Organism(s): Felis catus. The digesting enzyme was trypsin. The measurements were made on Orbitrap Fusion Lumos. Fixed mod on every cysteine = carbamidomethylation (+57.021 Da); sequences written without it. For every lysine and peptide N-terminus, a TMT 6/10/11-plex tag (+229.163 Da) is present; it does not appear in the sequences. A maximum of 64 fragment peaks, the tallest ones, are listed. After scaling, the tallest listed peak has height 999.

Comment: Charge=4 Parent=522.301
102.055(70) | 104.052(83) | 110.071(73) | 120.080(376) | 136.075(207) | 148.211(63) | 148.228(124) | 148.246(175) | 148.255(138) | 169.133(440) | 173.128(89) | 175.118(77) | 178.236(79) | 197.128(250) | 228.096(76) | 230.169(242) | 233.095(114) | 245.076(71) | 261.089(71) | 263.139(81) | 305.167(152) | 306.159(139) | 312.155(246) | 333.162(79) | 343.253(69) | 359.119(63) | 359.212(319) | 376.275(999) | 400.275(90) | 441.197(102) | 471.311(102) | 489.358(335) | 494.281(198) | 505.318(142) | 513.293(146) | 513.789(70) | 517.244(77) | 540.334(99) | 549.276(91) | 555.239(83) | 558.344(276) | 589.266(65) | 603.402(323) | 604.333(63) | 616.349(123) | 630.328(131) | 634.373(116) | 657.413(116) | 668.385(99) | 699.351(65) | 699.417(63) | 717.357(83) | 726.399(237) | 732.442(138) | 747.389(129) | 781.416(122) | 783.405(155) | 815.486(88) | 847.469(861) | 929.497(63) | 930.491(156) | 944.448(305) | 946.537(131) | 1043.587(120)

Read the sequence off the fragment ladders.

Taking the precursor at m/z 522.301 with its charge of 4+, we get a neutral mass of 2085.175 Da.

Here is the y series, read from the C-terminus and starting from water plus a proton (19.018):
y1 376.275: +357.257 = K(+229.16)
y2 489.358: +113.083 = L/I
y3 603.402: +114.044 = N
y4 732.442: +129.040 = E
y5 847.469: +115.027 = D
y6 946.537: +99.068 = V
Whole peptide (MH+) minus the last y ion: 1139.65 = a gap (residues unknown)

b-ion series, N-terminus onward, starting at 1.007 (a proton):
b1 343.253: +342.246 = L/I with the terminal +229.16
b2 400.275: +57.022 = G
b3 471.311: +71.036 = A
b4 558.344: +87.033 = S
b5 657.413: +99.069 = V
b7 815.486: +158.073 = tentatively A + S, or G + T, order unknown
b9 1043.587: +228.101 = tentatively D + L/I, or E + V, or M + P, or N + N, order unknown

From b 1043.587, y 946.537 and the neutral mass: 97.07 = P

So far the sequence reads LGASV(158.073 Da)(228.101 Da)PVDENLK, with masses in place of the unread parts. L stands for leucine or isoleucine, which have the same mass.

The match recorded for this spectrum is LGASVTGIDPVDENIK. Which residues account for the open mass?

- TG: calculated 158.069, observed 158.073
- ID: calculated 228.111, observed 228.101
Total: 2085.172 Da calculated, 2085.175 Da from the precursor.

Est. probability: 0.99
Fragment matches: y1 (376.275), y5 (847.469), y2 (489.358), y3 (603.402), b4 (558.344), int DPV (312.155), cleaved tag (230.169), y7-H2O^2+ (513.293), y4 (732.442), y6 (946.537), b9 (1043.587), b5 (657.413), int PVDE (441.197), b3 (471.311), b4-H2O (540.334), b2 (400.275), b7 (815.486), int PVDEN (555.239), y7-NH3^2+ (513.789), immonium E (102.055), b1 (343.253), int DEN (359.119)